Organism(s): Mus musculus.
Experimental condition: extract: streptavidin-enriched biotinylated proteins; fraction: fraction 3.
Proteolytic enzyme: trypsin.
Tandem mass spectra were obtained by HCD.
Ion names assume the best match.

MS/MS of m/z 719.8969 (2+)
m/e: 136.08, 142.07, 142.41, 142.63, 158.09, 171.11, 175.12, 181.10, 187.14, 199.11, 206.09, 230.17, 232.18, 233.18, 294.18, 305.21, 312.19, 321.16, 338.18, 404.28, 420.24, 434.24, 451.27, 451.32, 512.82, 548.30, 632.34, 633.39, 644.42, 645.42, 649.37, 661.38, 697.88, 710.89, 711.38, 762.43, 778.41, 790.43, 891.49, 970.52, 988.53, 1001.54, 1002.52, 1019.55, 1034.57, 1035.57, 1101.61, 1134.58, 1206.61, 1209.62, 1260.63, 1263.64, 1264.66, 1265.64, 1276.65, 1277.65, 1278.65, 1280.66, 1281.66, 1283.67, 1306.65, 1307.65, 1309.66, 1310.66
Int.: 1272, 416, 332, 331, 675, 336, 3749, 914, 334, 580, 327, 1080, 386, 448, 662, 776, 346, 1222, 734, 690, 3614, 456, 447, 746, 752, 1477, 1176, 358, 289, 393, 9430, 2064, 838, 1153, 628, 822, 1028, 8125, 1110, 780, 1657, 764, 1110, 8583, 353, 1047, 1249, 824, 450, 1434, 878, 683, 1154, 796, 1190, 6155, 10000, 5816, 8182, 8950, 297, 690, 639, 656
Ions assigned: {"y1 +R": 175.12, "y2 +Y": 338.18, "y3 +L": 451.27, "y5 +PT": 649.37, "y6 +E": 778.41, "y7 +L": 891.49, "y8 +Q": 1019.55, "b1 +[TMTpro]-D": 420.24, "b2 +Q": 548.30, "b3 +L": 661.38, "b4 +E": 790.43, "b6 +PT": 988.53, "b7 +L": 1101.61, "y1-NH3": 158.09, "y2-NH3": 321.16, "y3-NH3": 434.24, "y5-NH3": 632.34, "y8-H2O": 1001.54, "y8-NH3": 1002.52, "b6-H2O": 970.52, "a3": 633.39, "a4": 762.43, "prec-H2O++": 710.89, "prec-NH3++": 711.38, "internal PT-CO": 171.11, "internal PT-H2O": 181.10, "internal PT": 199.11, "internal PTL-H2O": 294.18, "internal PTL": 312.19, "immonium Y": 136.08, "intact tag": 305.21}
Rank 1: [TMTpro]-DQLEPTLYR
Estimated confidence: high
Next best: none found
Molecular formula: C58[13C]7H104N14[15N]2O20 | Precursor error: +0.3 ppm | Intensity explained: 50% | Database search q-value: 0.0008 | Taxon: Mus musculus | Precursor neutral mass: 1437.779 Da